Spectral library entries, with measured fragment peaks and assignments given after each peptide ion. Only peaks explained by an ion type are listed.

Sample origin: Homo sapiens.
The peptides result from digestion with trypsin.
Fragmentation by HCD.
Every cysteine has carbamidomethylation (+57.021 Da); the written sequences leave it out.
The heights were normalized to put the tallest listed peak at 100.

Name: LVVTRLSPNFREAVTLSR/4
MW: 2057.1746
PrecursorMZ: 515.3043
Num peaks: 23
120.082 3 F immonium
158.093 2 y1-NH3+
173.129 7 int VT-CO
175.120 4 y1+
185.166 26 a2+
201.124 2 int VT
213.161 7 b2+
245.126 1 y2-NH3+
457.267 2 y8-H2O++
476.287 3 y4+
557.344 3 y5-H2O+
582.995 9 y15+++
616.018 100 y16+++
645.354 5 y11++
649.041 35 y17+++
688.873 2 y12++
689.378 3 y12++ M+1
736.408 1 y13-H2O++
736.909 1 y13-H2O++ M+1
745.413 3 y13++
775.435 2 y7+
814.951 1 y14-NH3++
865.474 2 y15-NH3++
Confidence: very high, 99%

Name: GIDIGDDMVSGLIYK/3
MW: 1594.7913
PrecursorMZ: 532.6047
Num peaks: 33
129.102 4 y1-H2O+
130.086 3 y1-NH3+
136.076 2 Y immonium
143.118 50 a2+
145.061 1 int SG
147.113 6 y1+
171.113 15 b2+
187.108 1 int VS
201.124 24 int ID-CO
229.119 8 int ID
258.146 6 a3+
284.197 2 int GLI
286.140 18 b3+
288.083 6 int GDD
292.166 4 y2-H2O+
310.176 24 y2+
346.145 1 int DMV
371.229 11 a4+
399.226 6 b4+
401.167 7 int DIGD
419.123 2 int GDDM
423.261 9 y3+
536.343 5 y4+
553.265 1 b6-H2O+
593.367 22 y5+
668.296 5 b7-H2O+
680.398 100 y6+
779.466 24 y7+
789.348 1 a8+
799.328 7 b8-H2O+
817.340 22 b8+
910.512 4 y8+
1197.578 7 y11+
Confidence: very high, 99%

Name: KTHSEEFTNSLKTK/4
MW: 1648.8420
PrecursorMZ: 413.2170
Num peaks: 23
110.072 20 H immonium
120.081 100 F immonium
129.103 60 y1-H2O+
130.087 9 y1-NH3+
147.114 6 y1+
230.150 13 b2+
231.112 12 int FT-H2O
239.114 10 int TH
248.161 32 y2+
249.124 6 int FT
283.634 8 b5-NH3++
348.155 20 b6-NH3++
356.664 13 b6++
376.256 37 y3+
408.960 10 parent-NH3++++
409.212 10 parent-NH3++++ M+1
409.464 18 parent-NH3++++ M+2
489.338 12 y4+
576.373 32 y5+
690.411 37 y6+
695.300 17 b6-NH3+
712.314 11 b6+
791.468 11 y7+
Confidence: very high, 99%

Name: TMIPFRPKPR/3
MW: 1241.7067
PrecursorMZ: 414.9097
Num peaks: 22
120.081 2 F immonium
157.107 3 y1-H2O+
175.119 6 y1+
205.101 100 a2+
215.085 3 b2-H2O+
217.136 5 int MI-CO
233.096 95 b2+
245.130 2 int MI
255.146 2 y2-NH3+
272.171 3 y2+
328.170 2 b3-H2O+
346.180 5 b3+
400.752 1 y6++
401.230 7 int PFR
440.762 7 y7-NH3++
449.275 86 y7++
497.319 20 y4+
505.817 65 y8++
514.313 3 int IPFR
571.337 9 y9++
626.377 2 int PFRPK
783.465 2 y6-NH3+
Confidence: very high, 99%

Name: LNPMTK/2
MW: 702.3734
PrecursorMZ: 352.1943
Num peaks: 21
129.103 11 y1-H2O+
130.087 5 y1-NH3+
147.114 11 y1+
200.141 10 a2+
201.107 11 int PM-CO
211.109 27 b2-NH3+
228.136 26 b2+
229.102 14 int PM
230.152 10 y2-H2O+
233.096 2 int MT
238.632 3 y4++
248.162 45 y2+
330.151 17 int PMT
343.146 2 int NPM
361.192 3 y3-H2O+
379.204 16 y3+
458.246 9 y4-H2O+
476.257 100 y4+
572.294 3 y5-H2O+
573.269 4 y5-NH3+
590.301 18 y5+
Confidence: very high, 99%